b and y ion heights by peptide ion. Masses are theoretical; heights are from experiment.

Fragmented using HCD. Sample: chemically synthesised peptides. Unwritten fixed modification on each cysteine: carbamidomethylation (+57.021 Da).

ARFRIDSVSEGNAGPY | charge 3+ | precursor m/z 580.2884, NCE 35
182.08:25 y1
266.16:1 b4^2+
279.13:100 y2
336.16:14 y3
380.22:32 b6^2+
423.73:2 b7^2+
473.27:6 b8^2+
516.78:6 b9^2+
531.32:1 b4
581.30:17 b10^2+
609.81:19 b11^2+
666.84:90 b12^2+
702.35:24 b13^2+
730.87:99 b14^2+
759.43:7 b6

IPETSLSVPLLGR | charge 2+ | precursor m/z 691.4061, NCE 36
175.12:9 y1
211.14:18 b2
232.14:9 y2
340.19:7 b3
345.22:6 y3
441.23:3 b4
458.31:2 y4
528.27:7 b5
555.36:100 y5
634.86:7 y12^2+
654.43:33 y6
741.46:77 y7
854.55:26 y8
941.58:41 y9
1042.63:61 y10
1171.67:39 y11
1268.72:16 y12

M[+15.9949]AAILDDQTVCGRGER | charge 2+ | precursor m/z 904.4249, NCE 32
175.12:19 y1
219.08:12 b2
290.12:19 b3
403.20:12 b4
531.76:100 y9^2+
589.27:94 y10^2+
646.79:6 y11^2+
795.39:12 y14^2+
830.91:19 y15^2+
1062.51:12 y9

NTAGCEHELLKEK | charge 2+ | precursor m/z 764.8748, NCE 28
147.11:18 y1
216.10:64 b2
276.16:53 y2
287.14:11 b3
344.16:12 b4
404.25:45 y3
517.33:23 y4
593.30:10 y9^2+
621.81:38 y10^2+
627.30:6 b11^2+
630.42:23 y5
633.23:10 b6
657.33:100 y11^2+
691.82:60 b12^2+
707.85:61 y12^2+
759.46:10 y6
770.29:12 b7
896.52:34 y7
899.33:21 b8
1012.42:33 b9
1025.56:20 y8
1125.50:67 b10
1185.59:20 y9
1242.61:66 y10
1253.59:25 b11
1313.65:43 y11
1382.64:8 b12

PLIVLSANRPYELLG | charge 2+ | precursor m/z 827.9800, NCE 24
189.12:6 y2
211.14:40 b2
302.21:4 y3
324.23:39 b3
423.30:37 b4
431.25:2 y4
482.80:1 b9^2+
536.38:21 b5
612.86:2 b11^2+
623.41:7 b6
677.38:70 b12^2+
691.37:8 y6
694.45:2 b7
733.92:100 b13^2+
790.46:27 b14^2+
808.49:2 b8
847.47:3 y7
961.51:8 y8
964.59:12 b9
1032.55:10 y9
1119.58:29 y10
1224.71:2 b11
1232.66:21 y11
1331.73:14 y12
1353.75:7 b12
1444.82:8 y13
1466.84:6 b13

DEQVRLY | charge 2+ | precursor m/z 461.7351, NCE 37
182.08:76 y1
245.08:33 b2
295.17:10 y2
373.14:8 b3
451.27:51 y3
550.33:68 y4
628.30:18 b5
678.39:100 y5

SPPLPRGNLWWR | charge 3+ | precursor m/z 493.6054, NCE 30
175.12:2 y1
185.09:6 b2
542.79:8 y8^2+
599.34:5 y9^2+
647.86:100 y10^2+
696.39:2 y11^2+

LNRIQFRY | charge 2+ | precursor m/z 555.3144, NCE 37
182.08:81 y1
228.13:31 b2
313.19:6 b5^2+
338.18:25 y2
384.24:69 b3
441.75:19 y6^2+
464.78:56 b7^2+
485.25:38 y3
497.32:25 b4
498.77:19 y7^2+
613.31:94 y4
625.38:81 b5
726.39:100 y5
772.45:44 b6